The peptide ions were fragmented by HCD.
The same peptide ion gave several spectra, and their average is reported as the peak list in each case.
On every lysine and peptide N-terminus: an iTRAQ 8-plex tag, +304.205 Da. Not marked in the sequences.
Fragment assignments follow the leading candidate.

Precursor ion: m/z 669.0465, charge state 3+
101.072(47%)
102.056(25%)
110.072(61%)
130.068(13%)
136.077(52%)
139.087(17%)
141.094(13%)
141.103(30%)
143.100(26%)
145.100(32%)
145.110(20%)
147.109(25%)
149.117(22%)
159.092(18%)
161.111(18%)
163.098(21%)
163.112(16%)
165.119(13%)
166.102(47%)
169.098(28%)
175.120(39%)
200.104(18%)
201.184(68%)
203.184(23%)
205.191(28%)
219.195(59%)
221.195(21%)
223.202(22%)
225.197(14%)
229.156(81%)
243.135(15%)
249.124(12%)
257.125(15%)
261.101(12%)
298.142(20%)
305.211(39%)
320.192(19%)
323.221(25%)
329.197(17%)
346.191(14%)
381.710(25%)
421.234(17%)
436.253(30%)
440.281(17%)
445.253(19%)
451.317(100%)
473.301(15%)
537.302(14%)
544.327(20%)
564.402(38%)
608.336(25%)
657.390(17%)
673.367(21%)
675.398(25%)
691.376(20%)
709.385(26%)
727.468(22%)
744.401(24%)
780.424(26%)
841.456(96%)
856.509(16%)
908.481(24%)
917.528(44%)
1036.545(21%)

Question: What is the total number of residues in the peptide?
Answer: Length: 12 residues.

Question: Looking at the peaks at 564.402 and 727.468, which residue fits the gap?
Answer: Difference 163.066, in line with tyrosine (Y) (residue mass 163.063).

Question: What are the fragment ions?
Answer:
451.32  y1 +K
564.40  y2 +L
727.47  y3 +Y
856.51  y4 +E
436.25  b1 +M
537.30  b2 +T
608.34  b3 +A
709.39  b4 +T
780.42  b5 +A
908.48  b6 +Q
1036.55  b7 +Q
691.38  b4-18
101.07  imm(Q)
102.06  imm(E)
136.08  imm(Y)
305.21  cleaved tag

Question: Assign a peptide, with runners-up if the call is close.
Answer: {"MTATAQQLEYLK": "99%"}

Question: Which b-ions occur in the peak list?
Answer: b1, b2, b3, b4, b5, b6 and b7.